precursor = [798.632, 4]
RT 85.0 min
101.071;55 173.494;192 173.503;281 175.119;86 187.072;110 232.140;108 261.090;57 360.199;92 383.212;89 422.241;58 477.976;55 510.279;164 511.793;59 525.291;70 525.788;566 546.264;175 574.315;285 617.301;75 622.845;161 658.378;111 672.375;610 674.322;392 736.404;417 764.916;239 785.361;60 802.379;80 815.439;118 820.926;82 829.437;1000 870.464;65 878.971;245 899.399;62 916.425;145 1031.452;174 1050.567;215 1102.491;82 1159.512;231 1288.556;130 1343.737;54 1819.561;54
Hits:
1. [+304.2071]-RPQYSNPPVQGEVM[+15.9949]EGADNQGAGEQGR 99%
PTMs: a TMTpro tag on the N-terminus and oxidation on M14; Formula: C125[13C]7H208N40[15N]2O48S; Calculated mass: 3190.5022 Da; Cleavages seen: 20 of 26; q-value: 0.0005; Protein match: Y-box-binding protein 1 (Ybx1, P62960); Organism: Mus musculus; Order taken from the database: R1-N6, G23-E24
Peak assignments: 175.119: y1+, 232.140: y2+, 360.199: y3+, 546.264: y5+, 617.301: y6+, 674.322: y7+, 802.379: y8+, 916.425: y9+, 1031.452: y10+, 1102.491: y11+, 1159.512: y12+, 1288.556: y13+, 1050.567: b6+, 525.788: b6++, 574.315: b7++, 622.845: b8++, 1343.737: b9+, 672.375: b9++, 736.404: b10++, 764.916: b11++, 829.437: b12++, 878.971: b13++, 785.361: y8-NH3+, 899.399: y9-NH3+, 820.926: b12-NH3++, 870.464: b13-NH3++, 187.072: GE internal, 422.241: PPVQ internal, 101.071: imm Q

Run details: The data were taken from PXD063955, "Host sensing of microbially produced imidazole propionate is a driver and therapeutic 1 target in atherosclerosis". Species: Mus musculus. Proteins were proteolysed with trypsin. Fragment spectra were generated by HCD and measured on Orbitrap Fusion.